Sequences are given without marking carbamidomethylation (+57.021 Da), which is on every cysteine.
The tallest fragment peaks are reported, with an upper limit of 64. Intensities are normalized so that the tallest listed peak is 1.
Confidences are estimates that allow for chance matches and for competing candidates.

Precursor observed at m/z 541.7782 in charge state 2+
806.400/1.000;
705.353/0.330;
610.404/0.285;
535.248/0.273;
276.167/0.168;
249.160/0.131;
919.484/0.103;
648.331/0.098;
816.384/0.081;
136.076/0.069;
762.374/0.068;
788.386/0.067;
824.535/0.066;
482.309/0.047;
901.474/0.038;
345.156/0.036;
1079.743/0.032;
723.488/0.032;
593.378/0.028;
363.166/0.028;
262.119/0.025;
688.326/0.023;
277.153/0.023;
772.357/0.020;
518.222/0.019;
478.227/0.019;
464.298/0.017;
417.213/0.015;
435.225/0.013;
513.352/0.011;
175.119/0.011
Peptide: YLTGIGSDTR [almost certain]
Modified residues: none
Formula: C46H75N13O17
Cleavages seen: 8 of 9
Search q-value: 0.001
Species: Homo sapiens
Stretches of unproven order: S7-D8
Annotated peaks: 136.076 -> Imm-Y, 175.119 -> y1, 249.160 -> a2, 276.167 -> y2, 277.153 -> b2, 417.213 -> b4-H2O, 435.225 -> b4, 478.227 -> y4, 518.222 -> y5-NH3, 535.248 -> y5, 648.331 -> y6, 688.326 -> y7-NH3, 705.353 -> y7, 788.386 -> y8-H2O, 806.400 -> y8, 901.474 -> y9-H2O, 919.484 -> y9

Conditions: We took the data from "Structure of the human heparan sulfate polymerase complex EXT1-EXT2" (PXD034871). Species sampled: Homo sapiens. Conditions of this sample: strain: FreeStyle 293-F; material: purified recombinant protein complex (EXT1-EXT2); genotype: co-expression of N-terminally truncated EXT1 and EXT2 (His-tagged, secreted); extract: in-gel trypsin digest. Protease used: trypsin. Measurements were performed with Q Exactive as the instrument.